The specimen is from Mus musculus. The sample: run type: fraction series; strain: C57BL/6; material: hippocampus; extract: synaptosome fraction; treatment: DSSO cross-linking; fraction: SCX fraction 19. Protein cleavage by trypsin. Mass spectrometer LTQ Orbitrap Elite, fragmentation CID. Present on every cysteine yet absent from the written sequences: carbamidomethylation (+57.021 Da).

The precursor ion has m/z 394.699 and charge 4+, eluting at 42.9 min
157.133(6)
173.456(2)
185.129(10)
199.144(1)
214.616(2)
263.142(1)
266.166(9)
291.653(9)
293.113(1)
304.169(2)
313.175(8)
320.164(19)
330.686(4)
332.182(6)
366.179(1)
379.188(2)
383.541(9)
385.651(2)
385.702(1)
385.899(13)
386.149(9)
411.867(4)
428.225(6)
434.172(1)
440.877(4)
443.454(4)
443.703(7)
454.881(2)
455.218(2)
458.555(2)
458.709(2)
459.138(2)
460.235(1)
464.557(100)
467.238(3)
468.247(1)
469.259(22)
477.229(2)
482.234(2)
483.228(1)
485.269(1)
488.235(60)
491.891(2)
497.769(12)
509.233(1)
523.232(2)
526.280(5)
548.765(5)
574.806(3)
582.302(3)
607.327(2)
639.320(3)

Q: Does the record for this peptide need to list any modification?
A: No, nothing to report.

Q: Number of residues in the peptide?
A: Residues: 14.

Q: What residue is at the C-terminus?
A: Lysine, i.e. K.

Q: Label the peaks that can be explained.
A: 266.17 [y4 2+], 330.69 [y5 2+], 467.24 [y8 2+], 548.77 [y9 2+], 366.18 [y9 3+], 411.87 [y10 3+], 440.88 [y11 3+], 464.56 [y12 3+], 488.24 [y13 3+], 185.13 [b2], 458.71 [b9 2+], 523.23 [b10 2+], 477.23 [b13 3+], 157.13 [a2]

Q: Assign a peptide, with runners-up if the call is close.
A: LAASHYASDEVREK
Chance of being right: 0.99
Other candidates: none found

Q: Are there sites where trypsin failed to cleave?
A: After R12; 1 in total.

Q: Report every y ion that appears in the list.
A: y4, y5, y8, y9, y10, y11, y12 and y13.

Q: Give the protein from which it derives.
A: Spectrin alpha chain, non-erythrocytic 1 (Sptan1, P16546), residues 428 to 441.